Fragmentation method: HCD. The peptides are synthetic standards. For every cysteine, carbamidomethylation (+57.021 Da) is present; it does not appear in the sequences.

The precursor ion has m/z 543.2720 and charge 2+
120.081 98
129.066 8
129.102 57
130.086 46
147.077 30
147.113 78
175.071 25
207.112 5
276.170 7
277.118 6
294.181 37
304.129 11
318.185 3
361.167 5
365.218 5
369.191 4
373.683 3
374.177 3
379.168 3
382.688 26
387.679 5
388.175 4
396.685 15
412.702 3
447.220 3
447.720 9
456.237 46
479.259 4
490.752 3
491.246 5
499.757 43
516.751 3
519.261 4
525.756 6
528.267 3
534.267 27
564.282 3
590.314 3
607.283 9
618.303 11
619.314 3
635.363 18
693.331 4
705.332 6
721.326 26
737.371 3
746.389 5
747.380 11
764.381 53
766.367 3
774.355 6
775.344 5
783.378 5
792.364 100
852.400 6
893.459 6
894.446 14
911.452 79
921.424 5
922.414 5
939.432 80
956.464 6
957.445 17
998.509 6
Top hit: SSFERNAFK
Conf.: 0.99
Modifications: none
Chemical formula: C48H72N14O15
Monoisotopic mass: 1084.5302 Da
Precursor mass error: -0.7 ppm
Backbone bonds with an ion: 7 of 8
Neutral mass: 1084.529 Da
Identified fragments: 120.08 immonium F, 129.10 y1-H2O, 130.09 y1-NH3, 147.08 a2, 147.11 y1, 175.07 b2, 276.17 y2-H2O, 277.12 internal FE, 294.18 y2, 304.13 b3-H2O, 318.19 y5²⁺, 361.17 b6²⁺, 365.22 y3, 387.68 b7-H2O²⁺, 388.18 b7-NH3²⁺, 396.69 b7²⁺, 456.24 y7²⁺, 479.26 y4, 490.75 y8-H2O²⁺, 491.25 y8-NH3²⁺, 499.76 y8²⁺, 534.27 precursor-H2O²⁺, 607.28 b5, 635.36 y5, 693.33 a6, 721.33 b6, 746.39 y6-H2O, 747.38 y6-NH3, 774.36 b7-H2O, 775.34 b7-NH3, 792.36 b7, 893.46 y7-H2O, 894.45 y7-NH3, 921.42 b8-H2O, 922.41 b8-NH3, 939.43 b8, 998.51 y8